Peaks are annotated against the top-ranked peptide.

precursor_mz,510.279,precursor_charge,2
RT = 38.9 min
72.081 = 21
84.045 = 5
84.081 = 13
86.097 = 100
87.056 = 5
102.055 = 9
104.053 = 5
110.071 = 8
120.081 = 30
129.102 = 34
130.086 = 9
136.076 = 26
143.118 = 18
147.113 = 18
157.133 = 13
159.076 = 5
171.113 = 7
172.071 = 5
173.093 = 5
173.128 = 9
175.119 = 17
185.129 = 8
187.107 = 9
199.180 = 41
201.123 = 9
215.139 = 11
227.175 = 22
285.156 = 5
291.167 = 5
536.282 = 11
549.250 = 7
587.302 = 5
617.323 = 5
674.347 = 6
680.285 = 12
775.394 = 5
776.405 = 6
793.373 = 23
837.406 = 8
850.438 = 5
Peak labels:
147.113  y1
291.167  y3
549.250  y5
680.285  y6
793.373  y7
227.175  b2
129.102  y1-H2O
130.086  y1-NH3
187.107  y2-NH3
199.180  a2
84.045  immonium E-H2O
84.081  immonium K-NH3
86.097  immonium L/I
102.055  immonium E
104.053  immonium M
Top hit: LLLMEESGK
Estimated probability: 90%
Other contenders: n/a
Elemental formula: C44H78N10O15S; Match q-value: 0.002; Order not fixed by the main ion series: S7-G8

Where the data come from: The protease here was trypsin.